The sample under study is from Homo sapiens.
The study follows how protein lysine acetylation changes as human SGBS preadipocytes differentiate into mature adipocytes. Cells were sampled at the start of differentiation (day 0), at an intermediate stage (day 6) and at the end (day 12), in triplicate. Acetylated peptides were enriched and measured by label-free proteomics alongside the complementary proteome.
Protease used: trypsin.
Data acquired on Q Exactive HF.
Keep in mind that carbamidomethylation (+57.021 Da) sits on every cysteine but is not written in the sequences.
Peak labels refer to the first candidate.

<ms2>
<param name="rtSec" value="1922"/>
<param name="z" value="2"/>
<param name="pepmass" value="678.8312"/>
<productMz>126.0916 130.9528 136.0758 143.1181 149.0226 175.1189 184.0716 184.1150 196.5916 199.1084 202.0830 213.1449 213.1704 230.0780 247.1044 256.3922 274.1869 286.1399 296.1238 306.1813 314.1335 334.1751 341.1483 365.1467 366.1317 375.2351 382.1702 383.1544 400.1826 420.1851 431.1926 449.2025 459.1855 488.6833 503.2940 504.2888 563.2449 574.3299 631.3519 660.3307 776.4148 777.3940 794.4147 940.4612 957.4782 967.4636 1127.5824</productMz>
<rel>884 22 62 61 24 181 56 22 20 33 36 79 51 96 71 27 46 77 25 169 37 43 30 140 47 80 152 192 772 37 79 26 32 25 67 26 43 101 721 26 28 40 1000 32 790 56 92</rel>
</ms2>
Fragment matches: y1 +R 175.1189, y2 +V 274.1869, y3 +T 375.2351, y4 +Q 503.2940, y5 +A 574.3299, y6 +G 631.3519, y7 +Y 794.4147, y8 +Y 957.4782, y9 +K[Acetyl] 1127.5824, b2 +ND 230.0780, b3 +K[Acetyl] 400.1826, b4 +Y 563.2449, y7-NH3 777.3940, b3-H2O 382.1702, b3-NH3 383.1544, a2 202.0830, internal DK[Acetyl] 286.1399, internal K[Acetyl]Y-CO 306.1813, internal K[Acetyl]Y 334.1751, internal YGAQ 420.1851, internal DK[Acetyl]Y 449.2025, immonium K(ac)-NH3 126.0916, immonium Y 136.0758, immonium K(ac) 143.1181
Best match: NDK[Acetyl]YYGAQTVR (0.99)
Modified residues: acetylation on K3 | Chemical formula: C59H89N17O20 | Cleavages seen: 9 of 10 | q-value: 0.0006 | Protein match: Fumarate hydratase, mitochondrial (FH, P07954) | Position in protein: 64-74 | Organism: Homo sapiens | Observed mass: 1355.648 Da | Peptide ends: one end was not made by the enzyme | Order not shown by the fragments: N1-D2